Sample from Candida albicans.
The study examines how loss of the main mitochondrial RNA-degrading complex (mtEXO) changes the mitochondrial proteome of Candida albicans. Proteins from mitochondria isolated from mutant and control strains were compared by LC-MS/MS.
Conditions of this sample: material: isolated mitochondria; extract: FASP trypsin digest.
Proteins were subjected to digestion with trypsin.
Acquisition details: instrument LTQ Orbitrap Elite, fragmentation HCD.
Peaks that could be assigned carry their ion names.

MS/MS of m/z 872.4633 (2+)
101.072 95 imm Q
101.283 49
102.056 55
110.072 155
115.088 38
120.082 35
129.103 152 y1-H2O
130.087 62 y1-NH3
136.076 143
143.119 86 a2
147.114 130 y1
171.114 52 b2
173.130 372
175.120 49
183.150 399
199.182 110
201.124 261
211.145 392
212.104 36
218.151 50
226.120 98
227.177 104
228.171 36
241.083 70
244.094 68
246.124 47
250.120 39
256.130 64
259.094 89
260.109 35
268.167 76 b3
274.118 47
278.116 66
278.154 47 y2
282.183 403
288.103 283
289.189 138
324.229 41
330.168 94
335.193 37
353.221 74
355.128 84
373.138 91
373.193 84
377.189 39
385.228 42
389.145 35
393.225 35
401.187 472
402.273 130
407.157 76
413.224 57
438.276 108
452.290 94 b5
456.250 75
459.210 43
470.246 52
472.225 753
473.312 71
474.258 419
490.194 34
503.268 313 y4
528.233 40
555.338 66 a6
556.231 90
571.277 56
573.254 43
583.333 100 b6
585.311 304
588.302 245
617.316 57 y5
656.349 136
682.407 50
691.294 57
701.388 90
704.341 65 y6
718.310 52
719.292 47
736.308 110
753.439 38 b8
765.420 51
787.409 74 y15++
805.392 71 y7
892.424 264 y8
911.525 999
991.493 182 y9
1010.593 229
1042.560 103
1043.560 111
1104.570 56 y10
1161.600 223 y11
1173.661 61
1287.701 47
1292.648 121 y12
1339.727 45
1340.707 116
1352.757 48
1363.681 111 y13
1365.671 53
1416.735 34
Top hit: AVPLAMGLVSTSNPQMK (secure, 99%)
Modified residues: none | Chemical formula: C75H130N20O23S2 | Calculated mass: 1742.9059 Da | Error: +3.5 ppm | Matched intensity: 20% | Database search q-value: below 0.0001 | From protein: 26S proteasome regulatory subunit RPN1 (RPN1, A0A1D8PFL7) | Taxon: Candida albicans | Order not fixed by the main ion series: A1-V2, P14-Q15
Probably co-isolated: SLEENYVPLINPTEK/2 at m/z 873.45, with b2 201.124, b3 330.168, b4 459.210, y4 474.258, b5 573.254, y5 588.302, y6 701.388, y8 911.525, y9 1010.593, y10 1173.661, y11 1287.701